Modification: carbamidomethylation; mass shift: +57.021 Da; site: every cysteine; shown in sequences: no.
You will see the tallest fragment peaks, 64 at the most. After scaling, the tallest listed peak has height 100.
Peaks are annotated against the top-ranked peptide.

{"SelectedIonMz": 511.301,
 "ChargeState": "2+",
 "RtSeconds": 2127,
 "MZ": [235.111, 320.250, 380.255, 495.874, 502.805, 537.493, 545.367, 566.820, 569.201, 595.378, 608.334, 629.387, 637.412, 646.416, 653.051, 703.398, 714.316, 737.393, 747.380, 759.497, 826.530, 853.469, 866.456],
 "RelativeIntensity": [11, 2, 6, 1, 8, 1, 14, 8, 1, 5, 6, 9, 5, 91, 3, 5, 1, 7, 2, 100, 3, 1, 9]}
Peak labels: y5+ (545.367) | y6+ +T (646.416) | y7+ +I (759.497) | y7++ (380.255) | b6+ (703.398) | y6-NH3+ (629.387) | a2+ (235.111)
Suggested sequence: DFITLLATK (prob. 99%)
Modifications: none
Chemical formula: C48H80N10O14
Precursor neutral mass: 1020.587 Da
Stretches of unproven order: D1-F2, A7-K9

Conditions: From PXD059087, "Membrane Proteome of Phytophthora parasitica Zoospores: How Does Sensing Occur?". Species sampled: Phytophthora nicotianae. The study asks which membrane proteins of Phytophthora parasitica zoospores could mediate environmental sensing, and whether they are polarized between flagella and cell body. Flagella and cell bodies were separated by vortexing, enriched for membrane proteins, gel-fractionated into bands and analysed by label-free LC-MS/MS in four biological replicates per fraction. Recorded for this sample: material: zoospore flagella membrane fraction; time: zoospore stage; medium: V8 liquid medium, then 2% water agar for 7 days, zoospores released in water; extract: membrane-enriched (Mem-PER), SDS-PAGE gel band in-gel tryptic digest. Proteins were cut into peptides with trypsin. The spectra were recorded on timsTOF Pro.